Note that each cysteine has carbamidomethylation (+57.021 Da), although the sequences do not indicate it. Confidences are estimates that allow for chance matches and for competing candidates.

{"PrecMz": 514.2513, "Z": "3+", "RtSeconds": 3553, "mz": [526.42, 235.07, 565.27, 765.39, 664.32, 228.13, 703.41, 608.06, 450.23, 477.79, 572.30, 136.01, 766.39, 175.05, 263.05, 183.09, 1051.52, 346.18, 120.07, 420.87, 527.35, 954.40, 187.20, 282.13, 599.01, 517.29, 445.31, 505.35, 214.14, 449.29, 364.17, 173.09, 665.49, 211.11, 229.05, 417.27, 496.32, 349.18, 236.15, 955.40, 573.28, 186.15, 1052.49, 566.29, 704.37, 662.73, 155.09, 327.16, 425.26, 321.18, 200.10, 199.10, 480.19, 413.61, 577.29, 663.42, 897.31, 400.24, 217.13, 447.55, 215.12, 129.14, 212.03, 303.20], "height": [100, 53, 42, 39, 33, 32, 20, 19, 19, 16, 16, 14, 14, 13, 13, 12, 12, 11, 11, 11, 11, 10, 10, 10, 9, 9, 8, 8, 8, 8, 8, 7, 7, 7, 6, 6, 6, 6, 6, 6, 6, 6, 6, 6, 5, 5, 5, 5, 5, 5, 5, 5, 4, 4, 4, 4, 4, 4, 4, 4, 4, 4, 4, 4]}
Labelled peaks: y1 +R = 175.05, y3 +YS = 425.26, y4 +F = 572.30, y5 +M = 703.41, y6^2+ +H = 420.87, y7 +G = 897.31, y7^2+ = 449.29, y8 +G = 954.40, y8^2+ = 477.79, y9 +P = 1051.52, y9^2+ = 526.42, y10^2+ +Y = 608.06, b2 +LN = 228.13, b3 +V = 327.16, y9-18^2+ = 517.29, y10-18^2+ = 599.01, b2-17 = 211.11, a2 = 200.10, Imm-F = 120.07, Imm-Y = 136.01, y4 M+1 = 573.28, y5 M+1 = 704.37, y8 M+1 = 955.40, y9 M+1 = 1052.49
Rank 1: LNVYPGGHMFYSR (very high)
Mods: none; Elemental formula: C71H101N19O18S; Theoretical neutral mass: 1539.7293 Da; Precursor error: +1.8 ppm; Matched intensity: 45%; Cleavages seen: 10 of 12; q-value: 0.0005; Observed mass: 1539.732 Da

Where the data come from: Species listed for the study: Rhizobium sp. Leaf68 and Sphingomonas sp. Leaf257. Enzyme used for proteolysis: trypsin. The fragmentation method was HCD, and the measurements were made on Orbitrap Fusion. Fragment masses are of low resolution, good to about 0.5 m/z.